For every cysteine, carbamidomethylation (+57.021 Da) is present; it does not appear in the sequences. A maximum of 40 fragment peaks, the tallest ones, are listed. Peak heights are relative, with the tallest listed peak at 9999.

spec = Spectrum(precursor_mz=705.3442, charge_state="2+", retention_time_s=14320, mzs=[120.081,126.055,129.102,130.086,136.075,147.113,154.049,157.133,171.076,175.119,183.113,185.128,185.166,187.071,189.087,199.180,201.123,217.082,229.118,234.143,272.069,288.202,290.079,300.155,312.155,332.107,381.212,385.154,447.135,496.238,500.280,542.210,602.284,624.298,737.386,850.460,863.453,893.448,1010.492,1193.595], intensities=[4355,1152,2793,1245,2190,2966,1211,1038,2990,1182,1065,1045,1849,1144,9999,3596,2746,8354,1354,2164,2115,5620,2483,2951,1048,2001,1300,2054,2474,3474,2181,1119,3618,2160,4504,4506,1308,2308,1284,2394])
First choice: SEDDLLLQDFSK, secure, 99%
Modifications: none; Elemental formula: C61H96N14O24; Monoisotopic mass: 1408.6722 Da; Bond coverage: 10 of 11; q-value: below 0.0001; Protein: Translocon-associated protein subunit gamma (TRIADDRAFT_57750, B3S0B2); Location: 9-20; Measured neutral mass: 1408.674 Da; Stretches of unproven order: S1-E2
Ion assignments:
  120.08 Imm-F
  129.10 y1-H2O
  130.09 y1-NH3
  147.11 y1
  189.09 a2
  201.12 internal-DL-CO
  217.08 b2
  229.12 internal-DL
  234.14 y2
  332.11 b3
  381.21 y3
  447.14 b4
  496.24 y4
  542.21 b5-H2O
  624.30 y5
  737.39 y6
  850.46 y7
  1193.60 y10

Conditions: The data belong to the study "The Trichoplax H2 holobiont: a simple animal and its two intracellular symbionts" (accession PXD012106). Sample: Trichoplax sp. H2. Recorded for this sample: material: whole animals. Proteolytic enzyme: trypsin. Instrument: Q Exactive (fragmentation by HCD).